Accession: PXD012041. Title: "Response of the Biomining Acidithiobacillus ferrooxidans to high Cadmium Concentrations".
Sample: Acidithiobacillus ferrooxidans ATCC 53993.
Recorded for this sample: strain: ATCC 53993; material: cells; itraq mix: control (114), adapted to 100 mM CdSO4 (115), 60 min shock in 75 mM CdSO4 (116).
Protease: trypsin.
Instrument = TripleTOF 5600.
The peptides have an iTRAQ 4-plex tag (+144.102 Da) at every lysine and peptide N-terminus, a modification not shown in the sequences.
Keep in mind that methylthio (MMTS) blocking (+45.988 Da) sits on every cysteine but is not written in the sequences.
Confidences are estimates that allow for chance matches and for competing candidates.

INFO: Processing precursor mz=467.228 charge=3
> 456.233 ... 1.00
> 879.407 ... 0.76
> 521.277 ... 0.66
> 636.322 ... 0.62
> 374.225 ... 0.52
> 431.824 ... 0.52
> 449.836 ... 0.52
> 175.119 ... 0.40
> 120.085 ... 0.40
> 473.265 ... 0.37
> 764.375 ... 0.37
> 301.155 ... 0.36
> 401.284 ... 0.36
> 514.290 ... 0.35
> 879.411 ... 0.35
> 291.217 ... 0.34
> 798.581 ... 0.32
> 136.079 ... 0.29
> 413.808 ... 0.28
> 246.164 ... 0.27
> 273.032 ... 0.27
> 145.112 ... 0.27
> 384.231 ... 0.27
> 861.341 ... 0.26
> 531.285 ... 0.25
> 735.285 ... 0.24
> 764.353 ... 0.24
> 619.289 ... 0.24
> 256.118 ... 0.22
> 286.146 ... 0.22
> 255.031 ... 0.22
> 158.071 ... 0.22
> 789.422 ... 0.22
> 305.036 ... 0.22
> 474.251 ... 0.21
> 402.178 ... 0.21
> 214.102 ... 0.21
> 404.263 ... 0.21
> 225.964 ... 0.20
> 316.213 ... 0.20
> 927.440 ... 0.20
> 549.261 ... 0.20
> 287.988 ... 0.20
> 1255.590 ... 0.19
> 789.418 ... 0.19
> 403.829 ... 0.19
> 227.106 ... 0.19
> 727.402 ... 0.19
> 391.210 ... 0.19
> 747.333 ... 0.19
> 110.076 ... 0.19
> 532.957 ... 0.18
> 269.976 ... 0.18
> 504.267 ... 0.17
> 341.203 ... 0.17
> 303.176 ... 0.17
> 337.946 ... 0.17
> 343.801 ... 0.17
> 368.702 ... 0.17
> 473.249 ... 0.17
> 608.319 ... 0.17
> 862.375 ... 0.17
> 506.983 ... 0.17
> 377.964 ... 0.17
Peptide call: GRDYQDFAQR
Reliability: confident, 99%
Mods: only the fixed ones
Elemental formula: C57[13C]3H90N19[15N]O19
Calculated monoisotopic mass: 1398.6762 Da
Explained intensity: 32%
Bond coverage: 6 of 9
Order not fixed by the main ion series: G1-D3, F7-A8
Ions assigned:
> 456.233 ... 1.00 (b3-NH3)
> 879.407 ... 0.76 (b6)
> 521.277 ... 0.66 (y4)
> 636.322 ... 0.62 (b4)
> 374.225 ... 0.52 (?)
> 431.824 ... 0.52 (?)
> 449.836 ... 0.52 (?)
> 175.119 ... 0.40 (y1)
> 120.085 ... 0.40 (?)
> 473.265 ... 0.37 (b3)
> 764.375 ... 0.37 (b5)
> 301.155 ... 0.36 (?)
> 401.284 ... 0.36 (?)
> 514.290 ... 0.35 (?)
> 879.411 ... 0.35 (?)
> 291.217 ... 0.34 (?)
> 798.581 ... 0.32 (?)
> 136.079 ... 0.29 (?)
> 413.808 ... 0.28 (?)
> 246.164 ... 0.27 (?)
> 273.032 ... 0.27 (?)
> 145.112 ... 0.27 (?)
> 384.231 ... 0.27 (?)
> 861.341 ... 0.26 (?)
> 531.285 ... 0.25 (?)
> 735.285 ... 0.24 (?)
> 764.353 ... 0.24 (?)
> 619.289 ... 0.24 (b4-NH3)
> 256.118 ... 0.22 (?)
> 286.146 ... 0.22 (y2-NH3)
> 255.031 ... 0.22 (?)
> 158.071 ... 0.22 (?)
> 789.422 ... 0.22 (?)
> 305.036 ... 0.22 (?)
> 474.251 ... 0.21 (?)
> 402.178 ... 0.21 (?)
> 214.102 ... 0.21 (?)
> 404.263 ... 0.21 (?)
> 225.964 ... 0.20 (?)
> 316.213 ... 0.20 (?)
> 927.440 ... 0.20 (y7)
> 549.261 ... 0.20 (b8++)
> 287.988 ... 0.20 (?)
> 1255.590 ... 0.19 (?)
> 789.418 ... 0.19 (?)
> 403.829 ... 0.19 (?)
> 227.106 ... 0.19 (?)
> 727.402 ... 0.19 (?)
> 391.210 ... 0.19 (?)
> 747.333 ... 0.19 (y6-NH3)
> 110.076 ... 0.19 (?)
> 532.957 ... 0.18 (?)
> 269.976 ... 0.18 (?)
> 504.267 ... 0.17 (?)
> 341.203 ... 0.17 (b2-NH3)
> 303.176 ... 0.17 (y2)
> 337.946 ... 0.17 (?)
> 343.801 ... 0.17 (?)
> 368.702 ... 0.17 (?)
> 473.249 ... 0.17 (?)
> 608.319 ... 0.17 (?)
> 862.375 ... 0.17 (b6-NH3)
> 506.983 ... 0.17 (?)
> 377.964 ... 0.17 (?)